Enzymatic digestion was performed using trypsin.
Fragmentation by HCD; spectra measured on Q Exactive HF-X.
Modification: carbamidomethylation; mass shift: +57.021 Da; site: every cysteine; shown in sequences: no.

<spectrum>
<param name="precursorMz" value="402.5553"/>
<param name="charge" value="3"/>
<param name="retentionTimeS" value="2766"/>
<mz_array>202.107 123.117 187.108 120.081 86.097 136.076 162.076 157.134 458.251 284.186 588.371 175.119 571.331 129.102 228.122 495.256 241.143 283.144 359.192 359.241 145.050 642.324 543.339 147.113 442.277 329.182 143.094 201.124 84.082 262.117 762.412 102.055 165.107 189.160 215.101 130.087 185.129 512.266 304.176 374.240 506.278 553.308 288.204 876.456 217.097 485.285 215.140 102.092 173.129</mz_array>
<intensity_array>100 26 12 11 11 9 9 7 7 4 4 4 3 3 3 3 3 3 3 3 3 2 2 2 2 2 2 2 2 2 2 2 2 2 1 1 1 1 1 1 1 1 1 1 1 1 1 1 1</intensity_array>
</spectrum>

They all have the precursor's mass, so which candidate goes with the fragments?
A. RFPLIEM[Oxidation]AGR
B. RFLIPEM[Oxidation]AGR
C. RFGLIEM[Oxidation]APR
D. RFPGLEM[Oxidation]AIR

D (RFPGLEM[Oxidation]AIR). Per candidate, the matched b and y ions number 2 for A, 2 for B, 2 for C and 7 for D.

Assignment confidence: 0.99
Peak identities: 120.08 is imm(F), 86.10 is imm(L/I), 458.25 is b4, 175.12 is y1, 571.33 is b5, 359.24 is y3, 543.34 is a5, 442.28 is y4-CH4SO, 102.06 is imm(E), 304.18 is b2, 506.28 is y4, 288.20 is y2